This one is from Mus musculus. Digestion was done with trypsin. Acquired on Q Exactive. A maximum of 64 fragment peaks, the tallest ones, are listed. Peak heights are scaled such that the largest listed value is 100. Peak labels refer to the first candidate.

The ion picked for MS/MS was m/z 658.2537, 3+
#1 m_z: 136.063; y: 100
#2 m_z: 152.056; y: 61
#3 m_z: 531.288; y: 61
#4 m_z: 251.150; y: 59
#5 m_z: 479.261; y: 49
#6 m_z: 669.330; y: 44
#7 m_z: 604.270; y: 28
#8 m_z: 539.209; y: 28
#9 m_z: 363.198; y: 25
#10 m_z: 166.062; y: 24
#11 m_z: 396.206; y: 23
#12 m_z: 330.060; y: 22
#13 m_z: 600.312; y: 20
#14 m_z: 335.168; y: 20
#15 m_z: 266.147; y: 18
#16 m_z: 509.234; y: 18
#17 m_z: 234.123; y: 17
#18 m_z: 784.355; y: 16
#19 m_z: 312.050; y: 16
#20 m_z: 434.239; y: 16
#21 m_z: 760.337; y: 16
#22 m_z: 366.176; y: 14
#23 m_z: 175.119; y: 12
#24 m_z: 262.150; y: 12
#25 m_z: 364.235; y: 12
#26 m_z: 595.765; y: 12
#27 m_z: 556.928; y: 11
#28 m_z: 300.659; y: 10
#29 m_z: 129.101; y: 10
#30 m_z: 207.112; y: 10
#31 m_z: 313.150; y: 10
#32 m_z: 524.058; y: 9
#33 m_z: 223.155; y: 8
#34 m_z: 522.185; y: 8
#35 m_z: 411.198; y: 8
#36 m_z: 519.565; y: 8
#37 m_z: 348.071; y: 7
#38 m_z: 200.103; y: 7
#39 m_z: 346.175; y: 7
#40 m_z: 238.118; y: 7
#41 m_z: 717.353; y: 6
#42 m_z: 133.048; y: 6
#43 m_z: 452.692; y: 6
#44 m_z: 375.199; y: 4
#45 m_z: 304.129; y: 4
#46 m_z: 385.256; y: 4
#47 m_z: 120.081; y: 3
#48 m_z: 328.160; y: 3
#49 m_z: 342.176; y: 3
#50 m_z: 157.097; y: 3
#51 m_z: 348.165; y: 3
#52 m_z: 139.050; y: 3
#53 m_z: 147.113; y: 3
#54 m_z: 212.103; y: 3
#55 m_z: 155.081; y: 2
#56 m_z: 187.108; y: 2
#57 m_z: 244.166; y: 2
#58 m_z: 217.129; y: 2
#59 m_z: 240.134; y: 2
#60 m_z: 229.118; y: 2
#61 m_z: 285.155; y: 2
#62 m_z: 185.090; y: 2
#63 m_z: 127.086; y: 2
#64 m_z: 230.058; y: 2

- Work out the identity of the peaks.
  y1 +R at 175.119 | y2 +S at 262.150 | y3 +T at 363.198 | y4 +A at 434.239 | y5 +P at 531.288 | y5++ at 266.147 | b2 +IH at 251.150 | b3 +I at 364.235 | b4 +D at 479.261 | b4++ at 240.134 | y3-NH3 at 346.175 | y6-H3PO4 at 600.312 | y6-H3PO4++ at 300.659 | y7-H3PO4 at 760.337 | b9-H3PO4++ at 509.234 | a2 at 223.155 | int. HID at 366.176

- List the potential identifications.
  IHIDPES(+79.97)QDC(+57.02)S(+79.97)PATSR
ID confidence: almost certain

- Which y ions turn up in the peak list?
  y1, y2, y3, y4 and y5.

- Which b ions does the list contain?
  b2, b3 and b4.

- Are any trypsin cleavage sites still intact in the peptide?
  No, none.

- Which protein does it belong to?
  PDZ and LIM domain protein 4 (Pdlim4, P70271), residues 101 to 116.